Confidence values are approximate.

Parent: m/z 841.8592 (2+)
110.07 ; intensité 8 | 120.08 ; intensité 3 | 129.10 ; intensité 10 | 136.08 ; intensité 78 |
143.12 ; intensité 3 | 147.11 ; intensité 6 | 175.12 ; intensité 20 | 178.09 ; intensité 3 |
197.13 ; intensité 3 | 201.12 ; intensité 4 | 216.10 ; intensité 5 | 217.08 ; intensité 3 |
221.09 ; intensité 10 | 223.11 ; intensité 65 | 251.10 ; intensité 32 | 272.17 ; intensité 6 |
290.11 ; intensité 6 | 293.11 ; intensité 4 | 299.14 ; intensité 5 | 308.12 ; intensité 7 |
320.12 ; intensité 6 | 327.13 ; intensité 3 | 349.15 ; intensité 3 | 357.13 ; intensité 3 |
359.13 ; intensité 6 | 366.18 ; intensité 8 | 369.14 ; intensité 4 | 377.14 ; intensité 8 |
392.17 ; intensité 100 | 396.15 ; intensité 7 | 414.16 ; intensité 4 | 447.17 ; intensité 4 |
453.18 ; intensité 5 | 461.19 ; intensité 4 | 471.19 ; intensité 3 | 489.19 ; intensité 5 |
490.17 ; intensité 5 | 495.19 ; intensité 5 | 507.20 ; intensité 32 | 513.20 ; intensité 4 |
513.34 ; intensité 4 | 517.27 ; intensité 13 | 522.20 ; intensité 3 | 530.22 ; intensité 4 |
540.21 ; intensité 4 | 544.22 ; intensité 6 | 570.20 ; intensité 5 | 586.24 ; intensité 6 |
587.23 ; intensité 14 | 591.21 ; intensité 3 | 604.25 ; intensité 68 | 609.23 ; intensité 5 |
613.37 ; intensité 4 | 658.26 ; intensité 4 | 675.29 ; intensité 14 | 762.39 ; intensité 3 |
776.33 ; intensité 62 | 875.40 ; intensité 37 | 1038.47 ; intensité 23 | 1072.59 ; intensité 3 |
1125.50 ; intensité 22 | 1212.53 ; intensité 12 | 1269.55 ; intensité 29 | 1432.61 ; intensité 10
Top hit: SYYGSSYVTAPN(+0.98)GC(+57.02)R - firm, 99%
Formula: C72H103N19O26S
Theoretical neutral mass: 1681.7042 Da
Bonds covered: 12 of 14
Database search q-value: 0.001
From protein: Beta-ureidopropionase (LOC118273984, A0A9R0DC17)
Organism: Spodoptera frugiperda
Precursor neutral mass: 1681.704 Da
Order not shown by the fragments: S1-Y2, G13-C14
Ions assigned: 175.12 y(1) +R, 392.17 y(3) +GC(+57.02), 507.20 y(4) +N(+0.98), 604.25 y(5) +P, 675.29 y(6) +A, 776.33 y(7) +T, 875.40 y(8) +V, 1038.47 y(9) +Y, 1125.50 y(10) +S, 1212.53 y(11) +S, 1269.55 y(12) +G, 1432.61 y(13) +Y, 251.10 b(2) +SY, 414.16 b(3) +Y, 471.19 b(4) +G, 489.19 y(4)-H2O, 490.17 y(4)-NH3, 587.23 y(5)-NH3, 658.26 y(6)-NH3, 396.15 b(3)-H2O, 453.18 b(4)-H2O, 540.21 b(5)-H2O, 223.11 a(2), 201.12 internal VT, 221.09 internal YG, 290.11 internal YGS-H2O, 299.14 internal YY-CO, 308.12 internal YGS, 327.13 internal YY, 136.08 immonium Y

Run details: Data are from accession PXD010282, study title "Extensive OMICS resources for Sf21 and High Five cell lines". The study's record names Spodoptera frugiperda and Trichoplusia ni. Digestion: trypsin. The software merged each recognised isotope cluster into one peak at charge 1.